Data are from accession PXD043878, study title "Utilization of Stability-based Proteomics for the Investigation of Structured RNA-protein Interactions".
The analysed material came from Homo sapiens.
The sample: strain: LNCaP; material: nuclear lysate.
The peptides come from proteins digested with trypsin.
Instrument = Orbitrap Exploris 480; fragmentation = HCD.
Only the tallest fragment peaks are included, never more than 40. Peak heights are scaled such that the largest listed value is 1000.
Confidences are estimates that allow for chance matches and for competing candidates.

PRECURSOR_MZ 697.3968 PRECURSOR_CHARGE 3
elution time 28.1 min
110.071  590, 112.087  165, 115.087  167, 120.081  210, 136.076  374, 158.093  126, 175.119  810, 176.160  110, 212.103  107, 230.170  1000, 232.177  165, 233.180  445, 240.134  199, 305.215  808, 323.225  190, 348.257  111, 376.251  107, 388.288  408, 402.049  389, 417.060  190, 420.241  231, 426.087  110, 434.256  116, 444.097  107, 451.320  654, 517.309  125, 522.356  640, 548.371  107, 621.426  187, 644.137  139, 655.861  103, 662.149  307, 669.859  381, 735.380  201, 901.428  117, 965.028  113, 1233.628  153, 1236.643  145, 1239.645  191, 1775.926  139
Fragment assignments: 305.215 is whole tag, 420.241 is b1+, 451.320 is y1+, 522.356 is y2+, 621.426 is y3+, 669.859 is b6++, 735.380 is b7++
Sequence: (tmtpro)-DK(tmtpro)ENENMVAK(tmtpro) - 99%
Modifications: a TMTpro tag on the N-terminus, a TMTpro tag on K2 and a TMTpro tag on K10 | Chemical formula: C71[13C]21H155N17[15N]6O28S | Calculated monoisotopic mass: 2089.1659 Da | Precursor mass error: +1.3 ppm | Share of listed intensity explained: 28% | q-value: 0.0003 | Source protein: TATA element modulatory factor (TMF1, P82094) | Residues: 583-592 | Organism: Homo sapiens | Order not shown by the fragments: K2-N6